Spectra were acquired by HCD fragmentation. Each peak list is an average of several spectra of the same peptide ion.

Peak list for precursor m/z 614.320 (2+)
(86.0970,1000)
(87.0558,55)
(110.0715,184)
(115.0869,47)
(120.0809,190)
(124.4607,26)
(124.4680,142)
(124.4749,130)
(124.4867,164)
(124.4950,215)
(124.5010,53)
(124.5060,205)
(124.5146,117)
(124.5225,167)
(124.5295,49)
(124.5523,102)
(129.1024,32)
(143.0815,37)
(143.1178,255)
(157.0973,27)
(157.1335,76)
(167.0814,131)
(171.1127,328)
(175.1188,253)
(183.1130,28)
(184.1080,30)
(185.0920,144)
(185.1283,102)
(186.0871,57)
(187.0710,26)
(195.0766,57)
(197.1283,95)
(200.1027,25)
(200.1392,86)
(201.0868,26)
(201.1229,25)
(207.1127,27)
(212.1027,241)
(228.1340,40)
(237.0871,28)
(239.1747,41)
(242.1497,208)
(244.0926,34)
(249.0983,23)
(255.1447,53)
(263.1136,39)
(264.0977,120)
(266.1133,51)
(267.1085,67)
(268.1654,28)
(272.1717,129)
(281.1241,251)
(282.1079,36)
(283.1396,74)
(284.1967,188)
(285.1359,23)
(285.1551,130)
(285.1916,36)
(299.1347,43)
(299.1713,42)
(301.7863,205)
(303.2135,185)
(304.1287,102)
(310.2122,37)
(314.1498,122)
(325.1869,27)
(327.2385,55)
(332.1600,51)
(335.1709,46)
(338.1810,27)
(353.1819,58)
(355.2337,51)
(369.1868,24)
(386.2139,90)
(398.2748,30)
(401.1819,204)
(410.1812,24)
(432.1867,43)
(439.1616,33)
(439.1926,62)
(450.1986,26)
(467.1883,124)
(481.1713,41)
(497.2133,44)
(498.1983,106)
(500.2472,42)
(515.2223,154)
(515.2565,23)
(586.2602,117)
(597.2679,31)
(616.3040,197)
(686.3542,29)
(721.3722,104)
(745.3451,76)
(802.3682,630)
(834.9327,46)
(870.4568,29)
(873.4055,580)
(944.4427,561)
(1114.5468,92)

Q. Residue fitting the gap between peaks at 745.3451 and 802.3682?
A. The match is glycine (G): gap 57.0231, residue mass 57.0215.

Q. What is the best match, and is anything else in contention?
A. IGIAAGETENPR
Estimated probability: 99%

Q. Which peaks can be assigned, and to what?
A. 86.0970 = imm L/I; 87.0558 = imm N; 115.0869 = int(AA-CO); 143.0815 = int(AA); 143.1178 = a2; 157.1335 = int(IA-CO); 171.1127 = b2; 175.1188 = y1; 184.1080 = int(NP-CO); 185.1283 = int(IA); 187.0710 = int(GE); 200.1027 = int(AAG); 212.1027 = int(NP); 242.1497 = int(GIA); 244.0926 = int(EN); 255.1447 = y2-NH3; 272.1717 = y2; 284.1967 = b3; 327.2385 = a4; 355.2337 = b4; 369.1868 = y3-NH3; 386.2139 = y3; 515.2565 = y4; 616.3040 = y5; 745.3451 = y6; 802.3682 = y7; 873.4055 = y8; 944.4427 = y9; 1114.5468 = y11

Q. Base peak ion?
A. The ion imm L/I gives the peak at m/z 86.0970; it corresponds to the immonium ion of leucine or isoleucine.

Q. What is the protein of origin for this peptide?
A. Probable S-methylmethionine permease (mmuP, Q47689), residues 223 to 234.

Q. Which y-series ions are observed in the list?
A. y1, y2, y3, y4, y5, y6, y7, y8, y9 and y11.